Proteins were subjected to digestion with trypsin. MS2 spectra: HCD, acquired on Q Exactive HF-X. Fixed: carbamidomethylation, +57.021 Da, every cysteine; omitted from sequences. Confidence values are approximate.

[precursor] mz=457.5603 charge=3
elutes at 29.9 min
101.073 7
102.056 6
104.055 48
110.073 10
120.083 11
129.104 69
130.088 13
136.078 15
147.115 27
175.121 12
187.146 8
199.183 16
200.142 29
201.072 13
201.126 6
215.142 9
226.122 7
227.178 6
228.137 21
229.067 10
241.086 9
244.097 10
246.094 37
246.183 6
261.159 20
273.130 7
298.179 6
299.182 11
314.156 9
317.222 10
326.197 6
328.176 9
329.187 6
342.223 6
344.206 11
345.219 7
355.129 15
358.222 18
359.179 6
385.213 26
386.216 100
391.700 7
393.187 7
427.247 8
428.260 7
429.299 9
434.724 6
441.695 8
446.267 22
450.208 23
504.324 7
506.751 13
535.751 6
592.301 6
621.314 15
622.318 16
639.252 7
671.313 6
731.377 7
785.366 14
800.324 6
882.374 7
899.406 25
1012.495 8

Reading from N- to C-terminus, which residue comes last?
Lysine, written K.

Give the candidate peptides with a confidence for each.
MNIINGGSHADNK
P(correct): 99%

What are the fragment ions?
| m/z | ion |
|---|---|
| 147.115 | y1 |
| 261.159 | y2 |
| 671.313 | y6 |
| 785.366 | y8 |
| 393.187 | y8++ |
| 899.406 | y9 |
| 450.208 | y9++ |
| 1012.495 | y10 |
| 506.751 | y10++ |
| 246.094 | b2 |
| 359.179 | b3 |
| 129.104 | y1-H2O |
| 130.088 | y1-NH3 |
| 882.374 | y9-NH3 |
| 441.695 | y9-NH3++ |
| 229.067 | b2-NH3 |
| 104.055 | Imm-M |
| 110.073 | Imm-H |

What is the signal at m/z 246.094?
m/z 246.094 is assigned as b2, that is, the first 2 residues (MN), charge 1+.

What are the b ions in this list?
b2 and b3.